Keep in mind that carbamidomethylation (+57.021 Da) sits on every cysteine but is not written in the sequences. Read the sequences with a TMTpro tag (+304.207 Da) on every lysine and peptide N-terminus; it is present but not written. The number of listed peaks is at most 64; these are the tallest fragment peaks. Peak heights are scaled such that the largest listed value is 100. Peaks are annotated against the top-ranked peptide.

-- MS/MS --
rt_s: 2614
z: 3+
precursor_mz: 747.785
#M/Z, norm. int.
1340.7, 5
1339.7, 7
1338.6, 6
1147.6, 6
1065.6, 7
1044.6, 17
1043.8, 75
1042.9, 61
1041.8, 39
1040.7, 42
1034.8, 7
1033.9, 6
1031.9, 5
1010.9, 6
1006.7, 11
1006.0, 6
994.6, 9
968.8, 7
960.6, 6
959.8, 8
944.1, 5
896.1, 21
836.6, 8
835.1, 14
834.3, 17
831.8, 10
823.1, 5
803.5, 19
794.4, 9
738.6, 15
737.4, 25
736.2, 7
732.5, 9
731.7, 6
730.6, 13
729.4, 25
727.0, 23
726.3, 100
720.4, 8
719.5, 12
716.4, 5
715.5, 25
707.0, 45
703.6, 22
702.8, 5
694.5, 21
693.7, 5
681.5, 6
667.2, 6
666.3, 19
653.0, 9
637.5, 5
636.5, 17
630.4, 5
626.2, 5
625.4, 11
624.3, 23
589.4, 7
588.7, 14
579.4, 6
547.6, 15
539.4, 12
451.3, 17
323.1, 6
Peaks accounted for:
- 451.3: y1
- 579.4: y2
- 636.5: y3
- 836.6: y5
- 994.6: y7
- 1065.6: y8
- 539.4: b5++
- 588.7: b6++
- 624.3: b7++
- 653.0: b8++
- 703.6: b9++
- 803.5: b11++
- 831.8: b12++
- 896.1: b13++
- 719.5: y4-H2O
- 1147.6: y9-NH3
- 715.5: y12-H2O++
- 694.5: b9-H2O++
- 823.1: b12-H2O++
- 737.4: y4 or b1
- 794.4: b2 or b11-H2O++
- 637.5: y3 isotope
Proposed sequence: KGPGEVAGTVTGQK (99%)
Modifications: only the fixed ones
Monoisotopic mass: 2240.3310 Da
Intensity explained: 30%
Source protein: N(6)-adenosine-methyltransferase catalytic subunit METTL3 (METTL3, Q86U44)
Protein positions: 164-177
Order not shown by the fragments: K1-E5, V10-T11

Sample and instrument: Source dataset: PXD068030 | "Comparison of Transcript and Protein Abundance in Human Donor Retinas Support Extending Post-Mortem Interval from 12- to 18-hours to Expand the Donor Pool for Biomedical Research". Material from Homo sapiens was analysed. Sample conditions: material: retina (macular punch inferior to fovea); mixed in multiplex: post-mortem interval 12 h and 18 h, 7 donors; fraction: high pH fraction 28% acetonitrile. Cleavage enzyme: trypsin. For these measurements the instrument was Orbitrap Eclipse and fragmentation was done by CID. Fragment masses are of low resolution, good to about 0.5 m/z.